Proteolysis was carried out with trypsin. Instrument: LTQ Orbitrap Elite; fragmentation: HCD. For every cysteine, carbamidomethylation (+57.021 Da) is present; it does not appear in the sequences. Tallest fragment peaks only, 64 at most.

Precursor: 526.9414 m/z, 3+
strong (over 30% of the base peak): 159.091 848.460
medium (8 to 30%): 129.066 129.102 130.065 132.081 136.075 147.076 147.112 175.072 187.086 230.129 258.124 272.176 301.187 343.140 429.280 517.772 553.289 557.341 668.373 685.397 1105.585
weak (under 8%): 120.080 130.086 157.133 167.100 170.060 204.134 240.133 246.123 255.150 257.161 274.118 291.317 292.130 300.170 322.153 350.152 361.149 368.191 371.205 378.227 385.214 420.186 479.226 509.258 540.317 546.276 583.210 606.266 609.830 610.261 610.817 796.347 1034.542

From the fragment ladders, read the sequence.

Precursor: m/z 526.9414; charge: 3+; neutral mass: 1577.802 Da.

y ions: C-terminus first, starting mass water plus a proton (19.018):
y1 147.112: +128.094 = K
y2 204.134: +57.022 = G
y3 301.187: +97.053 = P
y4 429.280: +128.093 = K
y5 557.341: +128.061 = Q
y6 685.397: +128.056 = Q
y7 848.460: +163.063 = Y
y8 1034.542: +186.082 = W
y9 1105.585: +71.043 = A
Gap from the last y ion to MH+: 473.22 = a gap of unknown composition

b series | from N-terminus | start H+ (1.007):
b2 175.072: +174.065 = maybe S + S
b3 361.149: +186.077 = W

Across the two ladders, b 361.149 to the complement of y 1105.585: 113.08 = L/I

Partial sequence: <174.065>WLAWYQQKPGK. Any L could be I.

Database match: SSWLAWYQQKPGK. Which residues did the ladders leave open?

- SS: calculated 174.064, observed 174.065
Calculated mass 1577.799 Da; observed 1577.802 Da.

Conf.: high, 99%
Fragment assignments: y1 = 147.112, y2 = 204.134, y3 = 301.187, y4 = 429.280, y5 = 557.341, y6 = 685.397, y7 = 848.460, y8 = 1034.542, y8 2+ = 517.772, y9 = 1105.585, y9 2+ = 553.289, y10 2+ = 609.830, b2 = 175.072, b3 = 361.149, y1-H2O = 129.102, y1-NH3 = 130.086, y5-NH3 = 540.317, y6-NH3 = 668.373, y8-NH3 2+ = 509.258, b3-H2O = 343.140, a2 = 147.076, internal AW-CO = 230.129, internal SW-CO = 246.123, internal QK = 257.161, internal AW = 258.124, internal WL-CO = 272.176, internal SW = 274.118, internal YQ = 292.130, internal WL = 300.170, internal WY-CO = 322.153, internal WY = 350.152, internal WLA = 371.205, internal YQQ = 420.186, internal WYQQ = 606.266, Y immonium = 136.075, W immonium = 159.091